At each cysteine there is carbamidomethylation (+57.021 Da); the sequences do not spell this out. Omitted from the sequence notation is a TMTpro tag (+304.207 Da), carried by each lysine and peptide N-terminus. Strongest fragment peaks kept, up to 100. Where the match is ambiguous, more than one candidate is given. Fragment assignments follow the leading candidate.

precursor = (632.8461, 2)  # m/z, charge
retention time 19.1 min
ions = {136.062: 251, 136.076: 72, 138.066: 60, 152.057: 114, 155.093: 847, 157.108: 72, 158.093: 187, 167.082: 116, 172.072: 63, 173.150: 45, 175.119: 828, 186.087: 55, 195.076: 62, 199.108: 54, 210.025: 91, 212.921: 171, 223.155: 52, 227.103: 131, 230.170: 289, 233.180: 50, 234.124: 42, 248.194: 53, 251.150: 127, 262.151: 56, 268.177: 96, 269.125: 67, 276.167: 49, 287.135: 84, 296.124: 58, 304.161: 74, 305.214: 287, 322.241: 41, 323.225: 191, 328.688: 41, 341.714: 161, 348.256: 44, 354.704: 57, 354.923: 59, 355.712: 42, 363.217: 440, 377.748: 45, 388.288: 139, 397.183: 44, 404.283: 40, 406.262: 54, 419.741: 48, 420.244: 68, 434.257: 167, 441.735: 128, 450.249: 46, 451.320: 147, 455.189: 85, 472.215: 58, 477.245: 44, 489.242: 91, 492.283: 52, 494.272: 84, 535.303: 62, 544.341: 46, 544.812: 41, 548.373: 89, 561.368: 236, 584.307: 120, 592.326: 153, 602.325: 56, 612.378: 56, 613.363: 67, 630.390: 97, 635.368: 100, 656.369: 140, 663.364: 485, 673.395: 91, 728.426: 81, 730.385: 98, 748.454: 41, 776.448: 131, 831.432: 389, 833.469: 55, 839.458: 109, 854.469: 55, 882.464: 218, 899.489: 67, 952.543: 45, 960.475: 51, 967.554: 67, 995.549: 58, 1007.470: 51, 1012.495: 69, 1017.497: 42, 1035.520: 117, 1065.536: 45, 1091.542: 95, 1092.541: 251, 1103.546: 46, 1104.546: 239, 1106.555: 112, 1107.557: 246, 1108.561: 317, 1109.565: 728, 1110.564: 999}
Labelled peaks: 175.119 -> y1; 304.161 -> y2; 489.242 -> y4; 602.325 -> y5; 730.385 -> y7; 831.432 -> y8; 434.257 -> b1; 535.303 -> b2; 592.326 -> b3; 663.364 -> b4; 776.448 -> b5; 833.469 -> b6; 157.108 -> y1-H2O; 158.093 -> y1-NH3; 287.135 -> y2-NH3; 472.215 -> y4-NH3; 406.262 -> a1; 635.368 -> a4; 748.454 -> a5; 305.214 -> tag ion
Putative peptide: ETGAIGQER
Confidence in the match: 99%
Elemental formula: C46[13C]7H90N14[15N]2O19
Precursor mass error: +2.6 ppm
Share of listed intensity explained: 25%
Bond coverage: 8 of 8
Protein match: Spectrin beta chain, erythrocytic (Sptb, P15508)
Protein's organism: Mus musculus
Residues the ladder does not order: none

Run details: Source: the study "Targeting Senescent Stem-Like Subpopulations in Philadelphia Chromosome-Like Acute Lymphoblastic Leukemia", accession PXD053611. Origin (species): Mus musculus. Experimental condition: run type: fraction series; material: leukemia cells from xenograft; health: CRLF2-rearranged Ph-like B-cell acute lymphoblastic leukemia; treatment: ruxolitinib in vivo; extract: TiO2 phosphopeptide enrichment; mixed channels: ruxolitinib 0, 3, 7, 28, 56 days in two xenograft models; fraction: 17. Proteins were proteolysed with trypsin. The instrument was Q Exactive HF, and the fragmentation method was HCD.